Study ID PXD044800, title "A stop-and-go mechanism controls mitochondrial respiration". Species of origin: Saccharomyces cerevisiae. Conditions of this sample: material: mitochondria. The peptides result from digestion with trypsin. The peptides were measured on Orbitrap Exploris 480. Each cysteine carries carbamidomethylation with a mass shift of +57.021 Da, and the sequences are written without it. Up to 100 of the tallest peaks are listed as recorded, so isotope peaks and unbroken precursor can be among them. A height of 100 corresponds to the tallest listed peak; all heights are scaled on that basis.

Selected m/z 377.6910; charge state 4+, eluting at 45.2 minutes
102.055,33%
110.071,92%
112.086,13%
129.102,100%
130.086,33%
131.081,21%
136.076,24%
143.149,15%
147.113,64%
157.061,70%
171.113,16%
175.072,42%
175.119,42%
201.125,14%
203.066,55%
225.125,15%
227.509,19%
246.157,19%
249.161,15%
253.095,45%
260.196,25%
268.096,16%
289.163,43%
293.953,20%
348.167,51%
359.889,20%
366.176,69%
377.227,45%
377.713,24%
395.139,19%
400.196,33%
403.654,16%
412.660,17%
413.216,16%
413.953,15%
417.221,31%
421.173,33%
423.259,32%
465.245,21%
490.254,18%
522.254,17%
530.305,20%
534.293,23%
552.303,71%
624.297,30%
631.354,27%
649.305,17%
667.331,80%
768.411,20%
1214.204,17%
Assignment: HDLVM(+15.99)QHTLQNR
Estimated confidence: 99%
Modified residues: oxidation on M5 | Monoisotopic mass: 1506.7361 Da | Precursor error: -0.8 ppm | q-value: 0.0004 | Protein: Mitochondrial escape protein 2 (YME2, P32843) | Residues: 394-405 | Species: Saccharomyces cerevisiae | Order not shown by the fragments: H1-D2, M5-Q6
Fragment annotation: imm(H) 110.071; b11++ 667.331; b3+ 366.176; b3-H2O+ 348.167; b2+ 253.095; y2+ 289.163; y1+ 175.119; y3-NH3+ 400.196; y3+ 417.221; y5+ 631.354; b4+ 465.245; y6+ 768.411; y4+ 530.305; y8-CH4SO++ 490.254; y8++ 522.254; imm(R-NH3) 112.086